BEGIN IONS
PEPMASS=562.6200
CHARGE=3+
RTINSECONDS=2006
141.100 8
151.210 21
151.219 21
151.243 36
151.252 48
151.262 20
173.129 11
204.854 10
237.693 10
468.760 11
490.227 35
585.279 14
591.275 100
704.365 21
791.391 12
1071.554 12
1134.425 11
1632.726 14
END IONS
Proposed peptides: {"NPNKLDVNSLTGEER": "90%"}
Modifications: none | Calculated monoisotopic mass: 1684.8380 Da | Share of listed intensity explained: 40% | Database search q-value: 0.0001 | Organism: Homo sapiens | Precursor neutral mass: 1684.838 Da | Order not fixed by the main ion series: N1-N8, G12-R15
Annotated peaks: 490.227 = y4, 591.275 = y5, 704.365 = y6, 791.391 = y7

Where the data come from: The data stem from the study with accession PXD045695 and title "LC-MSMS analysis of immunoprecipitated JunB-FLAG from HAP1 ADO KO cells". The sample material stems from Homo sapiens. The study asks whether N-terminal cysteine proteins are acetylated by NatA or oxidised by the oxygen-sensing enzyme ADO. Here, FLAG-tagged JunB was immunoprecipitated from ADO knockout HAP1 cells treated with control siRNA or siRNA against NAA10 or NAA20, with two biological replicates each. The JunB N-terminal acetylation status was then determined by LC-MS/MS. Recorded for this sample: strain: HAP1; material: cells; genotype: ADO knockout, transfected with JUNB-FLAG plasmid; health: chronic myelogenous leukemia derived cell line; treatment: non-targeting control siRNA; dose: 25 nM siRNA; medium: IMDM; extract: JUNB-FLAG immunoprecipitation (Flag-Trap), Arg-C digest. Tandem mass spectra were obtained on Orbitrap Eclipse by means of HCD fragmentation.